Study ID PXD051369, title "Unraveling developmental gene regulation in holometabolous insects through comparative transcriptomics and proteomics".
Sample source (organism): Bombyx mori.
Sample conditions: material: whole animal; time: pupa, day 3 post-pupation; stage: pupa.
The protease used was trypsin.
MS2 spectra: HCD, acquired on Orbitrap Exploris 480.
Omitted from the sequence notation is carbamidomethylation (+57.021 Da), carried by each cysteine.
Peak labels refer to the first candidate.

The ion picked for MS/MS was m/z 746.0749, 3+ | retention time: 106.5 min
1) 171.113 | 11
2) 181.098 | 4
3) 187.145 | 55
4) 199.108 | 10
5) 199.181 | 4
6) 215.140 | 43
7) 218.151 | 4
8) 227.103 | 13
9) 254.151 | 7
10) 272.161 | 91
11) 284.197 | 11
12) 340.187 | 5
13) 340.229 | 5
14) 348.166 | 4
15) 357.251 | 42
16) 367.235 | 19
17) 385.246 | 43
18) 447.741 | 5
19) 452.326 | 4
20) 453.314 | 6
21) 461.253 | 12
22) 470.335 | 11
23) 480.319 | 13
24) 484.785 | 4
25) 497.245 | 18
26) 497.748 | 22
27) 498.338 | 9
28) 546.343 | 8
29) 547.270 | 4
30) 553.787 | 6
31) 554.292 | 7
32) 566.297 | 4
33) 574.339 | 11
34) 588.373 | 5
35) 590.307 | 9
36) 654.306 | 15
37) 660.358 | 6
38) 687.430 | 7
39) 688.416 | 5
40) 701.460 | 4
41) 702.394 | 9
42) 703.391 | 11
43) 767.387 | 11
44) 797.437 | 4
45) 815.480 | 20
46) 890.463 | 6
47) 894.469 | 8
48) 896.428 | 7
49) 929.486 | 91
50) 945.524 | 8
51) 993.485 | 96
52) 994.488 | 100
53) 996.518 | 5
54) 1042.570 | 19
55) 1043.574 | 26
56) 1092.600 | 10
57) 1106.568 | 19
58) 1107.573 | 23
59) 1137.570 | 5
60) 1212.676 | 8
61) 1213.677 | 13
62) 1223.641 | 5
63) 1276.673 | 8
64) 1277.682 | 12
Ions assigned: a2 at 199.18 | y2 at 218.15 | b4 at 461.25 | a5 at 546.34 | b5 at 574.34 | y5 at 588.37 | b6 at 687.43 | y6 at 701.46 | b7 at 815.48 | y8 at 945.52 | y17-H2O 2+ at 996.52 | y9 at 1092.60 | y10 at 1223.64
Top hit: LLD(-18.01)HILQPTMFEDIKEIAK (very low, 35%); else none of these (medium, 65%)